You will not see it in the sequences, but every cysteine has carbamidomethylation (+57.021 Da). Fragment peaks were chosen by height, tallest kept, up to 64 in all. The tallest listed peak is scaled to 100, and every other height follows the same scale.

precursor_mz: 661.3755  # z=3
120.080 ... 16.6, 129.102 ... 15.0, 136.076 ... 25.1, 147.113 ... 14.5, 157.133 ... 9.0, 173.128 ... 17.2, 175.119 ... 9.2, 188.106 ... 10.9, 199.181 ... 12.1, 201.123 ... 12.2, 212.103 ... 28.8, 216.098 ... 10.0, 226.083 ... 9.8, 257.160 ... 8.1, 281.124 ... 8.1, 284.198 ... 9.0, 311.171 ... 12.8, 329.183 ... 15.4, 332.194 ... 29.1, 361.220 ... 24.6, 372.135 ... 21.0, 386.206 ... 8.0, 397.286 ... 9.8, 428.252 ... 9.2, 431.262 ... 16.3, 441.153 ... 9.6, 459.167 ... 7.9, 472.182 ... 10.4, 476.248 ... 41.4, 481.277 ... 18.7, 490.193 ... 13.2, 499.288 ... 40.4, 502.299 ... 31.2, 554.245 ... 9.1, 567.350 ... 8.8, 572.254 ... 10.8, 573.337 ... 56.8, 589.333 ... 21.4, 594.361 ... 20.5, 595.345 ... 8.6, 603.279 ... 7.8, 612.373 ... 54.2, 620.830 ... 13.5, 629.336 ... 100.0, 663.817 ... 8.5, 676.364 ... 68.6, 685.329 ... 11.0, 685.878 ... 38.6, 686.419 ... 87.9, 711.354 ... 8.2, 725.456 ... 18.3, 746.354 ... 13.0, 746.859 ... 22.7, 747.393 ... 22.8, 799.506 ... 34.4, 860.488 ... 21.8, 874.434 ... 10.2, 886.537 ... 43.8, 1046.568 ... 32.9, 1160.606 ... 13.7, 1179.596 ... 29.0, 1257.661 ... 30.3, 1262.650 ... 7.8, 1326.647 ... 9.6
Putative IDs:
1. LSQVAIIPNCSILAAVGQK | 99%
Molecular formula: C87H152N24O26S
Calculated monoisotopic mass: 1981.1030 Da
Precursor mass error: +0.8 ppm
Matched intensity: 63%
Backbone bonds with an ion: 16 of 18
Observed mass: 1981.105 Da
Matched peaks:
120.080 ... 16.6 "unassigned", 129.102 ... 15.0 "y1-H2O", 136.076 ... 25.1 "unassigned", 147.113 ... 14.5 "y1", 157.133 ... 9.0 "unassigned", 173.128 ... 17.2 "a2", 175.119 ... 9.2 "unassigned", 188.106 ... 10.9 "unassigned", 199.181 ... 12.1 "unassigned", 201.123 ... 12.2 "b2", 212.103 ... 28.8 "PN internal", 216.098 ... 10.0 "SQ internal", 226.083 ... 9.8 "unassigned", 257.160 ... 8.1 "y2-H2O", 281.124 ... 8.1 "unassigned", 284.198 ... 9.0 "VAI internal", 311.171 ... 12.8 "b3-H2O", 329.183 ... 15.4 "b3", 332.194 ... 29.1 "y3", 361.220 ... 24.6 "unassigned", 372.135 ... 21.0 "PNC internal", 386.206 ... 8.0 "SQVA internal", 397.286 ... 9.8 "unassigned", 428.252 ... 9.2 "b4", 431.262 ... 16.3 "y4", 441.153 ... 9.6 "unassigned", 459.167 ... 7.9 "PNCS internal", 472.182 ... 10.4 "unassigned", 476.248 ... 41.4 "unassigned", 481.277 ... 18.7 "b5-H2O", 490.193 ... 13.2 "unassigned", 499.288 ... 40.4 "b5", 502.299 ... 31.2 "y5", 554.245 ... 9.1 "unassigned", 567.350 ... 8.8 "unassigned", 572.254 ... 10.8 "PNCSI internal", 573.337 ... 56.8 "y6", 589.333 ... 21.4 "unassigned", 594.361 ... 20.5 "b6-H2O", 595.345 ... 8.6 "b6-NH3", 603.279 ... 7.8 "unassigned", 612.373 ... 54.2 "b6", 620.830 ... 13.5 "unassigned", 629.336 ... 100.0 "y12²⁺", 663.817 ... 8.5 "unassigned", 676.364 ... 68.6 "unassigned", 685.329 ... 11.0 "unassigned", 685.878 ... 38.6 "y13²⁺", 686.419 ... 87.9 "y7", 711.354 ... 8.2 "unassigned", 725.456 ... 18.3 "b7", 746.354 ... 13.0 "unassigned", 746.859 ... 22.7 "unassigned", 747.393 ... 22.8 "unassigned", 799.506 ... 34.4 "y8", 860.488 ... 21.8 "unassigned", 874.434 ... 10.2 "unassigned", 886.537 ... 43.8 "y9", 1046.568 ... 32.9 "y10", 1160.606 ... 13.7 "y11", 1179.596 ... 29.0 "unassigned", 1257.661 ... 30.3 "y12", 1262.650 ... 7.8 "unassigned", 1326.647 ... 9.6 "unassigned"

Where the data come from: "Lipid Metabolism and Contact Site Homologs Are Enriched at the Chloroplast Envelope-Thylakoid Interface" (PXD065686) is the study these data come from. This one is from Lathyrus oleraceus. The sample: material: chloroplast membrane fraction; extract: sucrose gradient membrane fraction, in-gel tryptic digest. Digestion protease: trypsin. Mass spectrometer: Orbitrap Eclipse.